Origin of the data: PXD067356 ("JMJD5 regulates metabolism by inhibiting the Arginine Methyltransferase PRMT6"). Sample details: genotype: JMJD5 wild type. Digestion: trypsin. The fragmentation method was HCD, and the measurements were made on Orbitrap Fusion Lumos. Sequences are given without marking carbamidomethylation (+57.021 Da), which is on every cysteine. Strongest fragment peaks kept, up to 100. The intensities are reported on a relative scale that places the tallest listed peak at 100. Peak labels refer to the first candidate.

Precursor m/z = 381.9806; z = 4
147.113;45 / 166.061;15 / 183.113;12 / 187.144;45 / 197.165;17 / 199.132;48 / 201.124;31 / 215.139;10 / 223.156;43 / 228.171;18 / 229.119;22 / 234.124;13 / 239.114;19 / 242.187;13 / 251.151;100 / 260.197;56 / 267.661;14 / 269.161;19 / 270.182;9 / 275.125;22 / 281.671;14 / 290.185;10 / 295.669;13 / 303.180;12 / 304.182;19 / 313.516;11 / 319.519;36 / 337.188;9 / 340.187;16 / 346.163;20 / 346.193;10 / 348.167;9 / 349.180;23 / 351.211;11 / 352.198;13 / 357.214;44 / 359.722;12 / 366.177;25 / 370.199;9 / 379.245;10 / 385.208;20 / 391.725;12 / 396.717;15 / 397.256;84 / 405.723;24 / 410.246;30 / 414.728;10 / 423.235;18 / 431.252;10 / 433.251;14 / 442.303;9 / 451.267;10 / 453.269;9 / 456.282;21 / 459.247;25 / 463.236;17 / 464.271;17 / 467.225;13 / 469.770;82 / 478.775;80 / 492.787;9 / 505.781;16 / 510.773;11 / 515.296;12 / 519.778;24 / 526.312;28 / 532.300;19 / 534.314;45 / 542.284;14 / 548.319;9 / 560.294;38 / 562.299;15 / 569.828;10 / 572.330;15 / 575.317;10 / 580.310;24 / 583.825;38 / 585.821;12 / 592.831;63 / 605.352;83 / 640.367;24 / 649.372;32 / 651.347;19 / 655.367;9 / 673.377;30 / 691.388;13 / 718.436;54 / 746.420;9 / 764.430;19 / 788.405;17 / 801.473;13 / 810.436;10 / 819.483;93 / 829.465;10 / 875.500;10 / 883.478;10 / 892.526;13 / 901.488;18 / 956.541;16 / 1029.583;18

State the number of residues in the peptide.
It has 13 residues.

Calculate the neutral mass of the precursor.
Neutral mass: 1523.893 Da; formula: (m/z − 1.00728) × 4.

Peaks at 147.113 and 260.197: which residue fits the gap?
The residue matching the gap of 113.084 is leucine or isoleucine (L/I), residue mass 113.084.

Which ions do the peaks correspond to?
y1 +K 147.113; y2 +L 260.197; y3 +H 397.256; y3++ 199.132; y4 +H 534.314; y4++ 267.661; y5 +A 605.352; y5++ 303.180; y6 +L 718.436; y6++ 359.722; y7 +T 819.483; y7++ 410.246; y8 +H 956.541; y8++ 478.775; y8+++ 319.519; y9+++ +I 357.214; y10++ +D 592.831; y11++ +L 649.372; y11+++ 433.251; b2 +VK 228.171; b4 +LD 456.282; y2-H2O 242.187; y3-H2O 379.245; y6-NH3++ 351.211; y7-H2O 801.473; y8-H2O++ 469.770; y9-H2O++ 526.312; y10-H2O++ 583.825; y11-H2O++ 640.367; int(TL-CO) 187.144; int(LD-CO) 201.124; int(TL) 215.139; int(IH-CO) 223.156; int(LD) 229.119; int(HT) 239.114; int(IH) 251.151; int(HH) 275.125; int(AHH) 346.163; int(IHT) 352.198; int(DIH) 366.177; int(HTLA) 423.235; int(LAHH) 459.247; int(DIHT) 467.225

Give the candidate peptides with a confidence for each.
  VKLDIHTLAHHLK - 99%